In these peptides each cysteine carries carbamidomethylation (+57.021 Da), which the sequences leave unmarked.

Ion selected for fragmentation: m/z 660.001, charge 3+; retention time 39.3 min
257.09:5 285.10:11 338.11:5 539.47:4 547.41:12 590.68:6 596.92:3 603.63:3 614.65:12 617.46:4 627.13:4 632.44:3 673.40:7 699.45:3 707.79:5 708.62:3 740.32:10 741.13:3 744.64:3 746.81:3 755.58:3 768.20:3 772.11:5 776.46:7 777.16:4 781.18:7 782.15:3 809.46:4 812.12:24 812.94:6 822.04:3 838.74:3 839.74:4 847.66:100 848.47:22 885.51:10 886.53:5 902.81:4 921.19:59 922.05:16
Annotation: 257.09 -> a2, 285.10 -> b2, 547.41 -> b9^2, 614.65 -> y15^3, 673.40 -> y5, 776.46 -> y12^2, 812.12 -> y13^2, 847.66 -> y14^2, 885.51 -> y7, 886.53 -> y7 iso1, 921.19 -> y15^2
Proposed sequence: HFAAHEREDLVQQLER
Est. probability: 99%
Lower-ranked matches: none
Mods: none
Theoretical neutral mass: 1976.9817 Da
Backbone bonds with an ion: 6 of 15
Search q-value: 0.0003
Measured neutral mass: 1976.981 Da

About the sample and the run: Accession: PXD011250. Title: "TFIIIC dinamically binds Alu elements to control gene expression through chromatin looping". The sample comes from Homo sapiens. The sample: extract: chromatin immunoprecipitation, on-bead tryptic digest. Protease used: trypsin. Instrument: LTQ Orbitrap Velos, CID. Fragment masses are of low resolution, good to about 0.5 m/z.